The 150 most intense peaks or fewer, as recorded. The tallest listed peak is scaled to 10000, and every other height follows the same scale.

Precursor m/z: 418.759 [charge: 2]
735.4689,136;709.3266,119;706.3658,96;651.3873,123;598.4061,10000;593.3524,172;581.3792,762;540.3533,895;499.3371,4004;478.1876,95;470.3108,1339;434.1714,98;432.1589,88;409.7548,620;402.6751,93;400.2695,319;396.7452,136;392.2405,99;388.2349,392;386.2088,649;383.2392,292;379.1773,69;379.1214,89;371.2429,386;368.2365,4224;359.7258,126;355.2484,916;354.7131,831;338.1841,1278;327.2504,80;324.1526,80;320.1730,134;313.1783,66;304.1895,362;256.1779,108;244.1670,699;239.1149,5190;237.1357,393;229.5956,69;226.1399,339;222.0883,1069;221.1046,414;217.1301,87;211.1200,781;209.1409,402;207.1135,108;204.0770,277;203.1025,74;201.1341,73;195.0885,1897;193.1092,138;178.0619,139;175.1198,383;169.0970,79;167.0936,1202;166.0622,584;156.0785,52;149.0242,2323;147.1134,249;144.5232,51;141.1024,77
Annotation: 147.1134 [y1 +K] | 244.1670 [y2 +P] | 400.2695 [y3 +R] | 499.3371 [y4 +V] | 598.4061 [y5 +V] | 735.4689 [y6 +H] | 368.2365 [y6^2+] | 239.1149 [b2 +TH] | 338.1841 [b3 +V] | 593.3524 [b5 +VR] | 383.2392 [y3-NH3] | 581.3792 [y5-NH3] | 359.7258 [y6-NH3^2+] | 221.1046 [b2-H2O] | 320.1730 [b3-H2O] | 211.1200 [a2] | 409.7548 [prec-H2O^2+] | 209.1409 [int(HV-CO)] | 237.1357 [int(HV)] | 256.1779 [int(VR)] | 355.2484 [int(VVR)]
ID: THVVRPK
Chance of being right: 99%
Mods: none | Formula: C37H65N13O9 | Backbone bonds with an ion: 6 of 6 | Precursor neutral mass: 835.503 Da | Order not fixed by the main ion series: none

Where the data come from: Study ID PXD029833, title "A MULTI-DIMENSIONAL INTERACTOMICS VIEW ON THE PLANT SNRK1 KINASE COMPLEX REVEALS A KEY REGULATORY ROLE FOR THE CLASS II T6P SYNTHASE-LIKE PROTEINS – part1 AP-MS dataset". Sample species: Arabidopsis thaliana. Digestion enzyme: trypsin.